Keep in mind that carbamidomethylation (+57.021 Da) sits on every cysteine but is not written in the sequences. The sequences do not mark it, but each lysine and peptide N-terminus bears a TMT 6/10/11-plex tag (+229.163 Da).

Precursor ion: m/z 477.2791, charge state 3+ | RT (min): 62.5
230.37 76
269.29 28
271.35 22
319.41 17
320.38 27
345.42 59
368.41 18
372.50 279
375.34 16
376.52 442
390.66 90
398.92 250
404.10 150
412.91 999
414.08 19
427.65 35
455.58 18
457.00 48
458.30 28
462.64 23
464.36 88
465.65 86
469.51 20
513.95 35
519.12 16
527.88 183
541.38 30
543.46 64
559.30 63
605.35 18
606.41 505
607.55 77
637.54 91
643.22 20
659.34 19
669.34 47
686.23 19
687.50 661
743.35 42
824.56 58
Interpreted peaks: 376.52 (y1); 606.41 (y3); 743.35 (y4); 372.50 (y4++); 543.46 (y7++); 345.42 (b1); 458.30 (b2); 559.30 (b3); 687.50 (b4); 824.56 (b5); 412.91 (b5++); 527.88 (b7++); 541.38 (b3-H2O); 404.10 (b5-H2O++); 607.55 (y3 M+1)
Assignment: DLTQHMVK
Posterior probability: 99%
Modified residues: only the fixed ones; From protein: Actin 2 (PAPYR_5869, A0ABQ8UGT6); Organism: Paratrimastix pyriformis; Neutral mass: 1428.815 Da; Order taken from the database: M6-V7

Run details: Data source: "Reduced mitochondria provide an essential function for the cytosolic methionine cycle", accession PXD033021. The origin of the sample is Paratrimastix pyriformis. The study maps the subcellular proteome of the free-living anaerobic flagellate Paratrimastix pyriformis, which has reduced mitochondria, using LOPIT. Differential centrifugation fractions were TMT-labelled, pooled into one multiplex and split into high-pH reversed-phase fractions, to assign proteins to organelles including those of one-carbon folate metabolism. Experimental condition: material: cells; tmt channels: differential centrifugation subcellular fractions (LOPIT). Digest: trypsin. Spectra were recorded on Orbitrap Fusion using CID fragmentation. Low-resolution MS/MS; allow 0.5 m/z on fragment masses.